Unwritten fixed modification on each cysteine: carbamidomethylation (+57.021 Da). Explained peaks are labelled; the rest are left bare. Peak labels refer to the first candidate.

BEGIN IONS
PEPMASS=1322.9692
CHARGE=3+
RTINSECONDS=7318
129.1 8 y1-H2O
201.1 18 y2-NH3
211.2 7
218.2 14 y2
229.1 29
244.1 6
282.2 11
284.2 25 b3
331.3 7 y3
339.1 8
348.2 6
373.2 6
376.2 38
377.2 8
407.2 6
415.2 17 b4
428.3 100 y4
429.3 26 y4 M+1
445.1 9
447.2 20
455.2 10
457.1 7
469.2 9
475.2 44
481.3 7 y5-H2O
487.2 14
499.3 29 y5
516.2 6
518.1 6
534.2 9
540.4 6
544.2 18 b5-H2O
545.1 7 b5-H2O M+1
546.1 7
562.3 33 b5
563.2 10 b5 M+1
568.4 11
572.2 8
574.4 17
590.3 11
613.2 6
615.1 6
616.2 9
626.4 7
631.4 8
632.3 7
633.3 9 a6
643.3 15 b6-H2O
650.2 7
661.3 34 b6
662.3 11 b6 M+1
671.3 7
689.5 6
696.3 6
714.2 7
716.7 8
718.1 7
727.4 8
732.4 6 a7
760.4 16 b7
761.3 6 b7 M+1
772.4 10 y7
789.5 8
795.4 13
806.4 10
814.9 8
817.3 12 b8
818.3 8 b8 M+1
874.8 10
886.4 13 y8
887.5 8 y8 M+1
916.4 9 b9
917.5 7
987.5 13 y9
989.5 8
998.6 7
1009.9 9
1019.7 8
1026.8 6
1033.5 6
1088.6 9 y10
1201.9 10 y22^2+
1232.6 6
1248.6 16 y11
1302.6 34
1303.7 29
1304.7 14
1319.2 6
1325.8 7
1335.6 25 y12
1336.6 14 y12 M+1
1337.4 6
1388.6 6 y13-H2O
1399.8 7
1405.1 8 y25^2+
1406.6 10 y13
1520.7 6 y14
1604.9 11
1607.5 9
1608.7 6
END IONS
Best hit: DAPMFVVGVNENEYKPELDIVSNASCTTNCLAPLAK
Estimated probability: 99%
Intensity explained: 48% | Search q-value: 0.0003 | Observed mass: 3965.886 Da | Order taken from the database: D1-P3, N10-E11, N12-Y14, K15-S22, C30-L31, A35-K36

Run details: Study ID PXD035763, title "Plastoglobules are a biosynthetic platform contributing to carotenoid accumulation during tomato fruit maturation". Taxonomy: Solanum lycopersicum. Recorded for this sample: strain: Micro-Tom; material: fruit plastoglobules. Digestion: trypsin. Instrument used: Orbitrap Exploris 480. The fragment scans are low resolution (about ±0.5 m/z).